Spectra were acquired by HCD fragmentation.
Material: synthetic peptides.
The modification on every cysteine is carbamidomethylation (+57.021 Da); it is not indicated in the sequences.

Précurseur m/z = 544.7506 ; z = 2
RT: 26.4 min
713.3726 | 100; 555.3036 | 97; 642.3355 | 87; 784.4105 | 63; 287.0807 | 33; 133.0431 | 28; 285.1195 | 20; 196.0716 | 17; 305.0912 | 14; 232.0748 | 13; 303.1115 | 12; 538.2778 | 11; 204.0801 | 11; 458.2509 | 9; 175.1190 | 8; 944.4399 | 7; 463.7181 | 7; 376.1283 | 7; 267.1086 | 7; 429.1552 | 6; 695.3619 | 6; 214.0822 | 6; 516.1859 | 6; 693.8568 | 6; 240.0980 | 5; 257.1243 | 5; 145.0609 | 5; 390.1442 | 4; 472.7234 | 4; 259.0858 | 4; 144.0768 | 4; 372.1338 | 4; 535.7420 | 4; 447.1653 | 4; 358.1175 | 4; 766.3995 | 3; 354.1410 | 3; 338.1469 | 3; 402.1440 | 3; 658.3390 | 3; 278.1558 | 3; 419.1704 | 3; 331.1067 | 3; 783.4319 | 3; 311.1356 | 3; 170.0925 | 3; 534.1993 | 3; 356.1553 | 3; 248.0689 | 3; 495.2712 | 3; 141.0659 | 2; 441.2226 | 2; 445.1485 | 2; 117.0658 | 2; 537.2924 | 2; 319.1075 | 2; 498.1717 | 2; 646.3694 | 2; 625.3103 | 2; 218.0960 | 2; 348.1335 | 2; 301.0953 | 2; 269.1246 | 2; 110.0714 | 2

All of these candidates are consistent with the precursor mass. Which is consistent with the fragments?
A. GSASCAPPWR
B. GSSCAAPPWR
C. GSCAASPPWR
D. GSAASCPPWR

Answer C: GSCAASPPWR. Matched b and y fragment ions: 7 for A, 7 for B, 13 for C and 7 for D.

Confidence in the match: 99%
Explained peaks: 117.0658: a2; 133.0431: imm C(cam); 145.0609: b2; 175.1190: y1; 204.0801: int CA-CO; 232.0748: int CA; 248.0689: int SC; 287.0807: b3-H2O; 301.0953: int SCA-H2O; 303.1115: int CAA; 305.0912: b3; 319.1075: int SCA; 348.1335: a4; 358.1175: b4-H2O; 376.1283: b4; 390.1442: int SCAA; 419.1704: a5; 429.1552: b5-H2O; 441.2226: y3-NH3; 447.1653: b5; 458.2509: y3; 463.7181: y8-H2O(2+); 472.7234: y8(2+); 516.1859: b6-H2O; 534.1993: b6; 535.7420: prec-H2O(2+); 537.2924: y4-H2O; 538.2778: y4-NH3; 555.3036: y4; 625.3103: y5-NH3; 642.3355: y5; 695.3619: y6-H2O; 713.3726: y6; 766.3995: y7-H2O; 784.4105: y7; 944.4399: y8